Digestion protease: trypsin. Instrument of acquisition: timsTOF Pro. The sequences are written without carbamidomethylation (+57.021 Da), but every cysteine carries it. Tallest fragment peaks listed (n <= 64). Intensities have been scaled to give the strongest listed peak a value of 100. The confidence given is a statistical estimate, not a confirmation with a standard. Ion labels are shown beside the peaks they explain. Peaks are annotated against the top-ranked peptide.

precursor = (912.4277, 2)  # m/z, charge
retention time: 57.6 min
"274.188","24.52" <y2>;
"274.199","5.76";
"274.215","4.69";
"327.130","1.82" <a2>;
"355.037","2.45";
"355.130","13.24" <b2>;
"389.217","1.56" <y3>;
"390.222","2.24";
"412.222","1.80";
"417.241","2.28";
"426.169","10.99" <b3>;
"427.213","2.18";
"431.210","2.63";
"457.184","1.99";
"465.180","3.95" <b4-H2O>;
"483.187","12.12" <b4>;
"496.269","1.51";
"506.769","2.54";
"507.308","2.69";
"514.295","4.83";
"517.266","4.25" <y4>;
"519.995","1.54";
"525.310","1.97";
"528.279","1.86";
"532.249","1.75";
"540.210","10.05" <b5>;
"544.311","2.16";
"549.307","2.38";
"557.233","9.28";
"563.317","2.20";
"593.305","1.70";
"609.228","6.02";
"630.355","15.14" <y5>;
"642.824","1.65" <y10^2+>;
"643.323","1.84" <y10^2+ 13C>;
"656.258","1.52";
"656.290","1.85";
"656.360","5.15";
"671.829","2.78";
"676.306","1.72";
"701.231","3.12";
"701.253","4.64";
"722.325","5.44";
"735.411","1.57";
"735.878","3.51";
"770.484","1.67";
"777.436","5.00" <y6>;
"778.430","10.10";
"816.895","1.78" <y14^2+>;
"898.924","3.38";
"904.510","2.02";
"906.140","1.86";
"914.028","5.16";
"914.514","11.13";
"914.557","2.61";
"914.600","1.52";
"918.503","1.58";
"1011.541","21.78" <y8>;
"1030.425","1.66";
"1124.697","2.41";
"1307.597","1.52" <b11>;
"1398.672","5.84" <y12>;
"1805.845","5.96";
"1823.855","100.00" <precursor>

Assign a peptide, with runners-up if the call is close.
1. (+27.99)-YYAGGCLPHFIQDVR (90%)

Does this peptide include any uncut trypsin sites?
The peptide contains none.

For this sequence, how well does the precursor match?
Since the calculated m/z is 912.4303, the error works out to -2.9 ppm.

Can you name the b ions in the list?
b2, b3, b4, b5 and b11.